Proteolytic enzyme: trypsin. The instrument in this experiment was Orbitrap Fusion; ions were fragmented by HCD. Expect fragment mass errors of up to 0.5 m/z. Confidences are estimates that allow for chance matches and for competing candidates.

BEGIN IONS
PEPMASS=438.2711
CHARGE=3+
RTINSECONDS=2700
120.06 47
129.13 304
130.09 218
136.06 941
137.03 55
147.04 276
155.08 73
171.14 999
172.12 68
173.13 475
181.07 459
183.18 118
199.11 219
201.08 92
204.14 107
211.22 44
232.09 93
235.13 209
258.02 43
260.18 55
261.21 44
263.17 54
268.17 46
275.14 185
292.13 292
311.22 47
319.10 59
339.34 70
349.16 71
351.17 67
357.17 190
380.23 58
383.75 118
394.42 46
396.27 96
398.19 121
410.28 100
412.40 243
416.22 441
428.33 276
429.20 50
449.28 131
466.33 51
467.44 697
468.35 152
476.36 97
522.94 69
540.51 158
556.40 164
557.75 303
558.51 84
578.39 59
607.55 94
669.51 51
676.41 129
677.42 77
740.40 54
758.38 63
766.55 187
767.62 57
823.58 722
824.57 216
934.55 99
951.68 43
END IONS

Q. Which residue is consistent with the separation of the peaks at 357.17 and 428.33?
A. A difference of 71.16 is observed; it matches alanine (A), residue mass 71.04.

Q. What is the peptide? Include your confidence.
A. VVYQGPIKAPIK
Chance of being right: 0.99

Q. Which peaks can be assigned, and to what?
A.
171.14 a2
136.06 imm(Y)
823.58 y8
181.07 b2-18
129.13 y1-18
557.75 y10^2
147.04 y1
428.33 y4
412.40 y8^2
199.11 b2
824.57 y8+i
357.17 y3
766.55 y7
556.40 y5
383.75 y7^2
410.28 y4-18
934.55 y9-17
476.36 y9^2
607.55 y11^2
339.34 y3-18
767.62 y7+i
260.18 y2
740.40 b7-17
669.51 y6
429.20 y4+i
951.68 y9